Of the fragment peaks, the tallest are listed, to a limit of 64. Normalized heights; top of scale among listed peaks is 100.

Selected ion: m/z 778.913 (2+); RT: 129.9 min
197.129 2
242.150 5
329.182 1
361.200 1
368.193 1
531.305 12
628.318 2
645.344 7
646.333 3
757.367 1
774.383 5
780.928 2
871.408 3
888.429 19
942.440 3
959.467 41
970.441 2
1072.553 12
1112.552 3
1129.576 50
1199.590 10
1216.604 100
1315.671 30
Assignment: AAVVSGLANENGLWR
P(correct): 99%
Calculated monoisotopic mass: 1555.8107 Da | Explained intensity: 97% | Backbone bonds with an ion: 10 of 14 | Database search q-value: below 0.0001 | Source protein: Putative transmembrane protein (BN1205_048020, B9PUU7) | Taxon: Toxoplasma gondii
Ions assigned:
* 361.200 = y2
* 531.305 = y4
* 645.344 = y5
* 774.383 = y6
* 888.429 = y7
* 959.467 = y8
* 1072.553 = y9
* 1129.576 = y10
* 1216.604 = y11
* 1315.671 = y12
* 242.150 = b3
* 628.318 = y5-NH3
* 757.367 = y6-NH3
* 871.408 = y7-NH3
* 942.440 = y8-NH3
* 1112.552 = y10-NH3
* 1199.590 = y11-NH3
* 329.182 = int SGLA

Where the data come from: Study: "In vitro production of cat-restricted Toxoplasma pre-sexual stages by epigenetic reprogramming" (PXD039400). Organisms in this study: Homo sapiens and Toxoplasma gondii RH. Infected human fibroblasts were lysed in cell lysis buffer. Proteins were stacked on a NuPAGE gel and digested in-gel with trypsin. NanoLC-MS/MS used a 200 cm µPAC column, a 360-min gradient and a Q Exactive HF. The digest was prepared with trypsin. Mass spectrometer: Q Exactive HF.